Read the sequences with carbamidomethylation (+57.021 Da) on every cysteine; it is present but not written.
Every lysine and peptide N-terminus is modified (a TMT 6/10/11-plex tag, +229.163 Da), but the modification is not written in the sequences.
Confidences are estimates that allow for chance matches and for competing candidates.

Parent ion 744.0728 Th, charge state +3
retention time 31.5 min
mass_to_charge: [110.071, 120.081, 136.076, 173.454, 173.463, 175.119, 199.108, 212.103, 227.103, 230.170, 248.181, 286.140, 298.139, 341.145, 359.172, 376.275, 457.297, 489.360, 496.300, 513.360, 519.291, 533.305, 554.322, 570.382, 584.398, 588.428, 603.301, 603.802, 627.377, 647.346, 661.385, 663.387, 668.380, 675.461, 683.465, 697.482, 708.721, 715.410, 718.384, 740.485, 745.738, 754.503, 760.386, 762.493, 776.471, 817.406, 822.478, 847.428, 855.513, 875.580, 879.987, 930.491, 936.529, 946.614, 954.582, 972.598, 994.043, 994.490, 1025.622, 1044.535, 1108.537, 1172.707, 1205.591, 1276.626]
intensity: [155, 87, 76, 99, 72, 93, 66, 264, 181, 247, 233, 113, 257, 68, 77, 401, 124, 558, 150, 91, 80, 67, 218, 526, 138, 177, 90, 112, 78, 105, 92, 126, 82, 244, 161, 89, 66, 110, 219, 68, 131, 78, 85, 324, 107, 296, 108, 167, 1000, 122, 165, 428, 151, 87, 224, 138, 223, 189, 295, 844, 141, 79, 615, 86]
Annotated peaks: y1 (175.119) | y5 (533.305) | y6 (647.346) | y7 (718.384) | y8 (847.428) | y9 (994.490) | y10 (1108.537) | y11 (1205.591) | y11(2+) (603.301) | y12 (1276.626) | b3 (457.297) | b4 (570.382) | b5 (683.465) | b6 (740.485) | b7 (855.513) | b8 (954.582) | b9 (1025.622) | LGD internal (286.140) | PNF internal (359.172) | imm. F (120.081) | cleaved tag (230.170) | y11(2+) 13C (603.802)
Proposed peptide: GGLLLGDVAPNFEANTTVGR 99%
Precursor mass error: +0.4 ppm | Explained intensity: 39% | Backbone bonds with an ion: 14 of 19 | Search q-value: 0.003 | Peptide ends: one end was not made by the enzyme | Stretches of unproven order: G1-L3, T16-G19

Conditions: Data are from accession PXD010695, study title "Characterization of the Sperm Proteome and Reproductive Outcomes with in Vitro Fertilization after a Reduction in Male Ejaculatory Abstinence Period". Sample: Homo sapiens. Conditions of this sample: material: sperm from semen; clinical group: normal. The digestion used trypsin. Measured on Orbitrap Fusion (HCD).